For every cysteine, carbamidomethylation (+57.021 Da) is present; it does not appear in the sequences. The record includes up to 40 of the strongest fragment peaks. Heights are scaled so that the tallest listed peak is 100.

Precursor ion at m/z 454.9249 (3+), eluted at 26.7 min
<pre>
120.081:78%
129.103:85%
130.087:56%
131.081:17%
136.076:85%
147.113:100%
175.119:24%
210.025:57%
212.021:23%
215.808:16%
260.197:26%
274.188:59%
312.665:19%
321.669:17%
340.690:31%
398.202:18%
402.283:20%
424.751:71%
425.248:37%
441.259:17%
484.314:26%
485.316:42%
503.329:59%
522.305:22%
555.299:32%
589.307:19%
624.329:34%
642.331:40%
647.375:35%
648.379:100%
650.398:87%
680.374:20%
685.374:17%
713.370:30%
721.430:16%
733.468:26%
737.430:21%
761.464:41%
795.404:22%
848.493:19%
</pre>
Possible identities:
1. NRGLNSAFTVRK (confidence 0.99)
Modifications: none
Formula: C58H99N21O17
Calculated monoisotopic mass: 1361.7528 Da
Explained intensity: 46%
Measured neutral mass: 1361.753 Da
Assigned peaks:
147.113,y1
402.283,y3
503.329,y4
650.398,y5
721.430,y6
441.259,b4
555.299,b5
642.331,b6
321.669,b6^2
713.370,b7
129.103,y1-18
130.087,y1-17
485.316,y4-18
312.665,b6-18^2
685.374,a7
120.081,Imm-F

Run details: Digested with trypsin. Fragment spectra were generated by HCD and measured on Q Exactive HF-X.